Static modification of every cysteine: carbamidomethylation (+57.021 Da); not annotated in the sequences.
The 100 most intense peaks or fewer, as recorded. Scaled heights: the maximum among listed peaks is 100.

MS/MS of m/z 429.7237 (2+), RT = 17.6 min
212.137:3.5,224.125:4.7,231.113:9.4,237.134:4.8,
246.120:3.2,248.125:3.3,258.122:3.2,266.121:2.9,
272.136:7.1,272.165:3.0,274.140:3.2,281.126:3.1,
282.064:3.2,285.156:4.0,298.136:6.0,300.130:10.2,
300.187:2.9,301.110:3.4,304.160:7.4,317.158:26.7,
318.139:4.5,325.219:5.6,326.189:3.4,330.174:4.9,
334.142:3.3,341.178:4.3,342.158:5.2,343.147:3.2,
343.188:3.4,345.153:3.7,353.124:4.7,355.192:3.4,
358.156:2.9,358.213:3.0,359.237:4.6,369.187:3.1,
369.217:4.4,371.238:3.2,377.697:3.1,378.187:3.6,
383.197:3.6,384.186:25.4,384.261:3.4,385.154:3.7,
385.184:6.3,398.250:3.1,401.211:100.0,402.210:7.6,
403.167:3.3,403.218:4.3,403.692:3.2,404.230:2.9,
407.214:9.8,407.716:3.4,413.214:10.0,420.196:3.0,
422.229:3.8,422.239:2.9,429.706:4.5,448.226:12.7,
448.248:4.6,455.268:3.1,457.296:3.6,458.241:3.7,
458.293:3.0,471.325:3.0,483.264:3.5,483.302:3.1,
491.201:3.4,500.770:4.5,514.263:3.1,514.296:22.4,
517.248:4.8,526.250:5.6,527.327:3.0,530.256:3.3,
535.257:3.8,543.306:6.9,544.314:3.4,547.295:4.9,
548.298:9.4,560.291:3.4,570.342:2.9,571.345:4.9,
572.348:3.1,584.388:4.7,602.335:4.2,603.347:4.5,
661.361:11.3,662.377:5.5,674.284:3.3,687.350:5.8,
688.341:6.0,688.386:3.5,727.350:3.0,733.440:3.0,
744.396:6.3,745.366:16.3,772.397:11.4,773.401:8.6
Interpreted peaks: 304.16 y2 +ER | 401.21 y3 +P | 514.30 y4 +I | 661.36 y5 +F | 744.40 y6 +T(-18.01) | 345.15 b3 +NT(-18.01)F | 458.24 b4 +I | 383.20 y3-H2O | 384.19 y3-NH3 | 317.16 a3 | 358.21 int(FIP)
Ranking:
1. NT(-18.01)FIPER [highly likely]
Mods: dehydration on T2; Molecular formula: C39H59N11O11; Backbone bonds with an ion: 5 of 6; Residues the ladder does not order: E6-R7

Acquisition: This sample is of Mus musculus origin. Sample conditions: material: spleen macrophages; health: beta-thalassemia; genotype: Hbbth3/+ (heterozygous beta1/beta2 globin deletion). Protease for the digest: trypsin. Spectra from timsTOF Pro 2.